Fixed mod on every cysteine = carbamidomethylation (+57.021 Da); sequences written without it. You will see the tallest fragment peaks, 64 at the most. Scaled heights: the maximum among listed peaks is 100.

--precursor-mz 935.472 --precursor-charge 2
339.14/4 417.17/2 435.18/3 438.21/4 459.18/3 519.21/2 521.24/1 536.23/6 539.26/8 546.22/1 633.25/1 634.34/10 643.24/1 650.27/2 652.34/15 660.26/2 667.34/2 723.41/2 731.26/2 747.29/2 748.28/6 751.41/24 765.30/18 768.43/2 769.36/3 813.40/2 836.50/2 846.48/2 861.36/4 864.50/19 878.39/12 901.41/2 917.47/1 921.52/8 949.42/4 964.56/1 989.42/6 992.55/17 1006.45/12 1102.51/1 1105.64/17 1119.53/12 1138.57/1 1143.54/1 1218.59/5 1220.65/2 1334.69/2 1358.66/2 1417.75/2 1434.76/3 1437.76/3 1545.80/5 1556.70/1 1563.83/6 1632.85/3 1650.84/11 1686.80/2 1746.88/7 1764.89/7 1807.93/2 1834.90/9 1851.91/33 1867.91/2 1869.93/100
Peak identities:
m/z 435.18: y4
m/z 536.23: y5 +T
m/z 650.27: y6 +N
m/z 765.30: y7 +N[+0.9840]
m/z 878.39: y8 +I
m/z 949.42: y9 +A
m/z 1006.45: y10 +G
m/z 1119.53: y11 +L
m/z 1218.59: y12 +V
m/z 339.14: b3 +SNH
m/z 438.21: b4 +V
m/z 539.26: b5 +T
m/z 652.34: b6 +I
m/z 751.41: b7 +V
m/z 864.50: b8 +L
m/z 921.52: b9 +G
m/z 992.55: b10 +A
m/z 1105.64: b11 +I
m/z 1220.65: b12 +N[+0.9840]
m/z 1334.69: b13 +N
m/z 1563.83: b15 +TQ
m/z 1650.84: b16 +S
m/z 1764.89: b17 +N
m/z 417.17: y4-H2O
m/z 519.21: y5-NH3
m/z 633.25: y6-NH3
m/z 747.29: y7-H2O
m/z 748.28: y7-NH3
m/z 861.36: y8-NH3
m/z 989.42: y10-NH3
m/z 1102.51: y11-NH3
m/z 521.24: b5-H2O
m/z 634.34: b6-H2O
m/z 846.48: b8-H2O
m/z 1417.75: b14-H2O
m/z 1545.80: b15-H2O
m/z 1632.85: b16-H2O
m/z 1746.88: b17-H2O
m/z 723.41: a7
m/z 836.50: a8
m/z 1869.93: precursor
m/z 459.18: internal-N[+0.9840]NTQ
Peptide: SNHVTIVLGAIN[+0.9840]NTQSNS
Certainty: 0.95
Runners-up: SNHVTIVLGAINN[+0.9840]TQSNS (confidence 0.05)
Modifications: deamidation on N12
Formula: C77H128N24O30
Theoretical neutral mass: 1868.9228 Da
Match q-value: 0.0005
Source protein: Large ribosomal subunit protein uL22 (rplV, A5FMZ5)
Residues: 120-137
Protein's organism: Flavobacterium johnsoniae

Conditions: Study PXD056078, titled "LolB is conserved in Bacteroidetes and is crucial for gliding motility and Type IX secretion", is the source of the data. Material from Flavobacterium johnsoniae was analysed. Digestion protease: trypsin. Data were collected on timsTOF Pro.